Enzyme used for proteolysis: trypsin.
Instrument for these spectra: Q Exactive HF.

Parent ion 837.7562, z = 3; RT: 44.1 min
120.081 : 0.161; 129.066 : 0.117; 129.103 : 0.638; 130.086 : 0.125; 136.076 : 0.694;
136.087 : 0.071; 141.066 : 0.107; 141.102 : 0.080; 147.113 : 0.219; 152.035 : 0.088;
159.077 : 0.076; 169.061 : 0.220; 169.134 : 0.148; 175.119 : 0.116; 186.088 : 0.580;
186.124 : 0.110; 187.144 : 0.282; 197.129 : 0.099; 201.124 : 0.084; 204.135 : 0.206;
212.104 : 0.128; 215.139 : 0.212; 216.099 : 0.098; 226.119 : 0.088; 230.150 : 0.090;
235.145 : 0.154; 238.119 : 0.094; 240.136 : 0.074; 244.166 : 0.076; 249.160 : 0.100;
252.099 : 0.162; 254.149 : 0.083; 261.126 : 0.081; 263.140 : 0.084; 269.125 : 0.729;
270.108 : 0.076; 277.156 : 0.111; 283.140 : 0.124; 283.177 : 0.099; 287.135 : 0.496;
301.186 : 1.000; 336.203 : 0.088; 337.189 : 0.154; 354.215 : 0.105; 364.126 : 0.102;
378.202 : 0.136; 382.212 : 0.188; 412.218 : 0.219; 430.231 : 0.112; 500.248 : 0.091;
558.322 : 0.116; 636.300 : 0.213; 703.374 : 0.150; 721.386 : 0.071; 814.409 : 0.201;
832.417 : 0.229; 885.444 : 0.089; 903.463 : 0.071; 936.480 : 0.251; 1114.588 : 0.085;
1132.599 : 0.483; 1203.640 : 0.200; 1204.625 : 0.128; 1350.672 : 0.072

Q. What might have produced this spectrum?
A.
1) GQTLYVGTNGGLM[+15.9949]APVGGTYKEPGK	0.99

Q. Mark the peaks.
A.
y3+	301.186
b3-H2O+	269.125
imm Y	136.076
y1-H2O+	129.103
b2+	186.088
b3+	287.135
y11+	1132.599
internal TL-CO	187.144
y9+	936.480
b2-NH3+	169.061
y1+	147.113
y4-H2O+	412.218
internal TL	215.139
y2+	204.135
y12+	1203.640
b4-H2O+	382.212
internal YV-CO	235.145
y6-H2O+	703.374
internal PV-CO	169.134
internal TLY	378.202
y1-NH3+	130.086
y5+	558.322
y4+	430.231
internal LY	277.156
y2-H2O+	186.124
internal GT-H2O	141.066
internal LY-CO	249.160
y3-H2O+	283.177
internal PV	197.129
internal TN	216.099
y11-H2O+	1114.588
internal YV	263.140
internal PVG	254.149
internal LM[+15.9949]	261.126
internal GT	159.077
b3-NH3+	270.108
y13+	1350.672
y6+	721.386